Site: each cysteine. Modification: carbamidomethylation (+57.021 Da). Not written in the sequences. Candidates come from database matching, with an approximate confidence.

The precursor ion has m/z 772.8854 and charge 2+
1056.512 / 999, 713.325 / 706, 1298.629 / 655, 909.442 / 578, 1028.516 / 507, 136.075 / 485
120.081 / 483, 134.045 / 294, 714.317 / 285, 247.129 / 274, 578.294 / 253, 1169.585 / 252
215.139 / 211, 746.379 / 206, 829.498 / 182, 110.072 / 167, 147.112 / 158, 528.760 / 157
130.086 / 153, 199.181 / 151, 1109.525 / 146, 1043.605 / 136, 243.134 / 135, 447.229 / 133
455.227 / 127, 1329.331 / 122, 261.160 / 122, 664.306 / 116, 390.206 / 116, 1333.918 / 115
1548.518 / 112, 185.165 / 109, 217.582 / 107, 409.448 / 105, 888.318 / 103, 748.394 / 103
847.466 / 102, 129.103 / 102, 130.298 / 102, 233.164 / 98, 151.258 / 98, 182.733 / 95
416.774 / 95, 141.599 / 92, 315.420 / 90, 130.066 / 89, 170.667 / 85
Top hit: YPSDHLPVFIEID [high]
Mods: none; Chemical formula: C73H105N15O22; Monoisotopic mass: 1543.7559 Da; Mass error: +0.3 ppm; Bond coverage: 6 of 12; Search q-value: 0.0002; Protein match: Endonuclease/Exonuclease/phosphatase family protein (SAMN05444388_101368, A0A1M5GDV7); Species: Flavobacterium johnsoniae
Peak assignments:
- 110.072: imm. H
- 120.081: imm. F
- 134.045: y1
- 136.075: imm. Y
- 215.139: int. IE-CO
- 233.164: int. FI-CO
- 243.134: int. IE
- 247.129: y2
- 261.160: int. FI
- 455.227: b8++
- 528.760: b9++
- 713.325: b6
- 909.442: b8
- 1028.516: a9
- 1056.512: b9
- 1169.585: b10
- 1298.629: b11

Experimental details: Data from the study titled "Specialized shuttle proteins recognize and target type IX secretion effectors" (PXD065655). The biological material was derived from Flavobacterium johnsoniae. Sample details: strain: CJ1827 (streptomycin-resistant derivative of ATCC 17061); material: cell lysate; medium: Casitone Yeast Extract (CYE); extract: anti-GFP co-immunoprecipitation after DSSO cross-linking. The protease used was trypsin. Data acquired on Q Exactive Plus. These are deconvoluted peaks, so an ion of higher charge, the precursor included, can appear at its 1+ m/z.